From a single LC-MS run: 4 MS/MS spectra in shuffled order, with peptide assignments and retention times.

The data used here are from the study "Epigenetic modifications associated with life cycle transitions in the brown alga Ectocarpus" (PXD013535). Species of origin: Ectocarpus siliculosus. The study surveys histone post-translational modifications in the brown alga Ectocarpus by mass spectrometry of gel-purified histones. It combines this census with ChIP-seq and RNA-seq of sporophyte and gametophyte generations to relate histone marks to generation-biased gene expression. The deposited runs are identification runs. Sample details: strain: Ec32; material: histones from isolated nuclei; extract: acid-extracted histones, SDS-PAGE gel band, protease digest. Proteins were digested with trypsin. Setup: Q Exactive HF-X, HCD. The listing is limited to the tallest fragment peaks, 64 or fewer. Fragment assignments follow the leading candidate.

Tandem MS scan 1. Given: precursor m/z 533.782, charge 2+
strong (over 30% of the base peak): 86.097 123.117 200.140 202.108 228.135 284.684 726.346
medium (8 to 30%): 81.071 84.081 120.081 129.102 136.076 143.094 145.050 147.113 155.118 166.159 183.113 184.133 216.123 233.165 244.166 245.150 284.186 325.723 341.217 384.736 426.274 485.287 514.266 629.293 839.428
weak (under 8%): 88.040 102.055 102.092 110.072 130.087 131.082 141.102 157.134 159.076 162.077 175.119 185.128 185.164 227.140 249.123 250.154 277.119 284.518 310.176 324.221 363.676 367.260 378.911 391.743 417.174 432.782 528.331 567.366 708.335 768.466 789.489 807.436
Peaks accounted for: 147.113 = y1, 310.176 = y2, 514.266 = y4, 629.293 = y5, 726.346 = y6, 363.676 = y6^2, 839.428 = y7, 228.135 = b2, 341.217 = b3, 129.102 = y1-H2O, 130.087 = y1-NH3, 249.123 = y4-NH3^2, 200.140 = a2, 417.174 = PN(deam)GF internal, 84.081 = imm(K-NH3), 86.097 = imm(L/I), 120.081 = imm(F), 136.076 = imm(Y)
Assignment: NILPN(deam)GFYK
Assignment confidence: very high
RT (min): 60.5

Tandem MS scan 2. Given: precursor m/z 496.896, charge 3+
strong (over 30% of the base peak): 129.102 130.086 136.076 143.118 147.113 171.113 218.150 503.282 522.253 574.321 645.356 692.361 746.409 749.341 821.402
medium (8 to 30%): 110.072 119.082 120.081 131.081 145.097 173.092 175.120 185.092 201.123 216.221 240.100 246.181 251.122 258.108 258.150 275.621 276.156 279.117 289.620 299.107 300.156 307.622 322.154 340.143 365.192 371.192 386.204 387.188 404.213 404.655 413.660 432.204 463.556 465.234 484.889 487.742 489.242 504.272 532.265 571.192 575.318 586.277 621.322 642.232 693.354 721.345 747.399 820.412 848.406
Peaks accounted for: 147.113 = y1, 276.156 = y2, 404.213 = y3, 503.282 = y4, 574.321 = y5, 645.356 = y6, 746.409 = y7, 571.192 = b5, 642.232 = b6, 129.102 = y1-H2O, 130.086 = y1-NH3, 386.204 = y3-H2O, 387.188 = y3-NH3, 365.192 = y7-NH3^2, 413.660 = b8-H2O^2, 110.072 = imm(H)
Assignment: GDHNM(ox)ATTAAVQEK
Assignment confidence: high
Lower-ranked matches: GDH(ox)NMATTAAVQEK, very low
The peaks do not settle the modification site.
RT (min): 20.2

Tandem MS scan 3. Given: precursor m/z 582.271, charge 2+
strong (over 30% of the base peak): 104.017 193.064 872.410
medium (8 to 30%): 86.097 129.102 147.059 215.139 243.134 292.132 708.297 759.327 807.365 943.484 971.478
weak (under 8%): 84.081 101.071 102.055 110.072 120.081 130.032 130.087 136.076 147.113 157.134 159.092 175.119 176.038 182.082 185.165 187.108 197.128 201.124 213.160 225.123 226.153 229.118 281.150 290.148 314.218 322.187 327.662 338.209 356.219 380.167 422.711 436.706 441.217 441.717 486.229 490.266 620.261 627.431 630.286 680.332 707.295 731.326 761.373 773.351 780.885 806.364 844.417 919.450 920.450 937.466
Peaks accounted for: 193.064 = y1, 292.132 = y2, 486.229 = b4, 630.286 = b6, 759.327 = b7, 380.167 = b7^2, 872.410 = b8, 436.706 = b8^2, 971.478 = b9, 187.108 = a2, 844.417 = a8, 943.484 = a9, 185.165 = LV-CO internal, 213.160 = LV internal, 215.139 = EL-CO internal, 225.123 = EL-H2O internal, 243.134 = EL internal, 86.097 = imm(L/I), 102.055 = imm(E)
Assignment: VDRDSGELVC(pam)
Assignment confidence: high
RT (min): 34.6

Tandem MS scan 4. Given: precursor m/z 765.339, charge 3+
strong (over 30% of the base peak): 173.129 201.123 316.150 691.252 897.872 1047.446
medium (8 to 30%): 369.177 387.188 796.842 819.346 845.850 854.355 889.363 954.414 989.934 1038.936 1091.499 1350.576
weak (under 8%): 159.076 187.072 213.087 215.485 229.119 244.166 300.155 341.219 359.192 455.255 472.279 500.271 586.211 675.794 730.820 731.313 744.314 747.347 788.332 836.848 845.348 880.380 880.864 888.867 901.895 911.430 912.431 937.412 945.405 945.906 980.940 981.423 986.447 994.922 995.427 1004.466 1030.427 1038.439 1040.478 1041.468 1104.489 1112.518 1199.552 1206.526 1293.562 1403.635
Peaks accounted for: 691.252 = y7, 819.346 = y8, 1004.466 = y10, 1091.499 = y11, 1206.526 = y12, 1293.562 = y13, 1350.576 = y14, 675.794 = y14^2, 796.842 = y16^2, 854.355 = y17^2, 897.872 = y18^2, 954.414 = y19^2, 989.934 = y20^2, 1047.446 = y21^2, 201.123 = b2, 316.150 = b3, 387.188 = b4, 500.271 = b5, 986.447 = y10-H2O, 730.820 = y15-H2O^2, 731.313 = y15-NH3^2, 788.332 = y16-NH3^2, 845.348 = y17-H2O^2, 845.850 = y17-NH3^2, 888.867 = y18-H2O^2, 889.363 = y18-NH3^2, 945.405 = y19-H2O^2, 945.906 = y19-NH3^2, 981.423 = y20-NH3^2, 1038.439 = y21-H2O^2, 1038.936 = y21-NH3^2, 369.177 = b4-H2O, 173.129 = a2, 359.192 = a4, 472.279 = a5, 159.076 = DA-CO internal, 187.072 = DA internal, 229.119 = LD internal, 300.155 = LDA internal, 586.211 = PGSDND internal
Assignment: SLDALSDNQGSDSGKKPGSDNDS
Assignment confidence: very high
RT (min): 31.9